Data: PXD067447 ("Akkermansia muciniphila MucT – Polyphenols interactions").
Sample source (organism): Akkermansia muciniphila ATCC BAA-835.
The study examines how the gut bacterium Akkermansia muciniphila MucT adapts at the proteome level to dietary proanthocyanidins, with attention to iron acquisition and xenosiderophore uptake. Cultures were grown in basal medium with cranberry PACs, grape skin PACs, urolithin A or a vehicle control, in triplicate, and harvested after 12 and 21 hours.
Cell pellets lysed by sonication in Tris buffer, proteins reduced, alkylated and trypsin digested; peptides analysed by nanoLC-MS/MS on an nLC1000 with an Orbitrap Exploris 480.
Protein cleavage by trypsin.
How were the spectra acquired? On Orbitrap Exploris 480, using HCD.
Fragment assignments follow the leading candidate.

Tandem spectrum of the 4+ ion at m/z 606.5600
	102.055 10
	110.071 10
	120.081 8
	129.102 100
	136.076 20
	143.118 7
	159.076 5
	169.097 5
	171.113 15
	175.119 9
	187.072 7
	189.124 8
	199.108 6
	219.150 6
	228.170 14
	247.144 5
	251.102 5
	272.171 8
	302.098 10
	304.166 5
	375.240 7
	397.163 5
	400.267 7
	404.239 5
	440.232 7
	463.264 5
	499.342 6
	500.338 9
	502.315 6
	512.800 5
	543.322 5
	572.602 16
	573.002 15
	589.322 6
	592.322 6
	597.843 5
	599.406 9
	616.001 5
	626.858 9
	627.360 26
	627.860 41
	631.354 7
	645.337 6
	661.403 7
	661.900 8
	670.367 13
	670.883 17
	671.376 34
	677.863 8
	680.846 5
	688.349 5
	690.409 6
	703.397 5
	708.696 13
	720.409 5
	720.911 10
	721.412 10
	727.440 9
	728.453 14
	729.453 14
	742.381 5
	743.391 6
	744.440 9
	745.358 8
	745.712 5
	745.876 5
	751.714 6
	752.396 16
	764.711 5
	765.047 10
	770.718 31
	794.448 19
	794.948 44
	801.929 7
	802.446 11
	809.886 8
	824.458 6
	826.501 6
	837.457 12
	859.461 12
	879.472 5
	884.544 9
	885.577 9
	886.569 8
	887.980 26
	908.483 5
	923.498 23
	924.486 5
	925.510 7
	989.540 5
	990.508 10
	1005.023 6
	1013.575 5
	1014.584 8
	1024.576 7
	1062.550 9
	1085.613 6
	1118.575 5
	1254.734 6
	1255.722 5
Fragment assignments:
102.055,immonium E
129.102,y(1)-H2O+
136.076,immonium Y
143.118,a(2)+
171.113,b(2)+
302.098,GED internal
502.315,y(4)+
592.322,y(15)+++
616.001,y(16)+++
631.354,y(5)+
670.367,y(17)+++
688.349,y(11)++
708.696,y(18)+++
743.391,y(12)-H2O++
744.440,y(6)+
751.714,y(19)+++
752.396,y(12)++
770.718,y(20)+++
801.929,y(13)++
837.457,y(14)++
859.461,y(7)+
879.472,y(15)-NH3++
887.980,y(15)++
923.498,y(16)++
990.508,y(8)+
1005.023,y(17)++
1062.550,y(18)++
1118.575,y(9)+
Interpretation: LGEDYATAVKEKQMDLEQARK, very strong
Molecular formula: C103H171N29O36S | Backbone bonds with an ion: 16 of 20 | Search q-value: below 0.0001 | Neutral mass: 2422.211 Da | Residues whose order the peaks leave open: E11-K12, Q18-K21